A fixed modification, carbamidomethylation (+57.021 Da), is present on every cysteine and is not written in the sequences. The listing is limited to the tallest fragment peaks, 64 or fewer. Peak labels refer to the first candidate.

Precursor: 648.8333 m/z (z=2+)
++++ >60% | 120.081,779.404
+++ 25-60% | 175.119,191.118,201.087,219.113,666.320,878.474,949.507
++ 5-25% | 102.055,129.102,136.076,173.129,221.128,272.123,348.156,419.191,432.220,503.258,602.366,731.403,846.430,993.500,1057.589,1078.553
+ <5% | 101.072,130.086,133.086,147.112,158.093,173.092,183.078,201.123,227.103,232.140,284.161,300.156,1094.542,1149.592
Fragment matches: imm. Q = 101.072; imm. E = 102.055; imm. F = 120.081; imm. Y = 136.076; y1-NH3 = 158.093; internal-AE-CO = 173.092; y1 = 175.119; internal-AE-H2O = 183.078; a2 = 191.118; internal-AE = 201.087; b2 = 219.113; internal-AEA = 272.123; internal-EAV = 300.156; b3 = 348.156; b4 = 419.191; y3 = 432.220; y4 = 503.258; y5 = 666.320; y6 = 779.404; y7 = 878.474; y8 = 949.507; b9 = 993.500; y9 = 1078.553; y10 = 1149.592
Suggested sequence: FAEAVLYAQER [0.99]
PTMs: none
Chemical formula: C59H89N15O18
Backbone bonds with an ion: 10 of 10
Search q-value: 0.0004
Protein's organism: Leishmania mexicana
Observed mass: 1295.652 Da
Stretches of unproven order: none

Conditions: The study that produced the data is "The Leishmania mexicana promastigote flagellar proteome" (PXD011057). The sample derives from Leishmania mexicana MHOM/GT/2001/U1103. Calcium shock and shearing, sucrose gradient centrifugation, 1% octylglucoside soluble/insoluble split; SDS-PAGE lanes cut into eight gel slices, TCEP/iodoacetamide, PNGase F deglycosylation, trypsin digestion, C18 desalting; Ultimate 3000 RSLCnano coupled to Q Exactive Orbitrap. Experimental condition: run type: fraction series; time: promastigote stage; material: deflagellated cell bodies; extract: detergent-soluble (1% octylglucoside supernatant); fraction: gel slice 3. Peptides were generated by digestion with trypsin. The mass spectrometer was Q Exactive.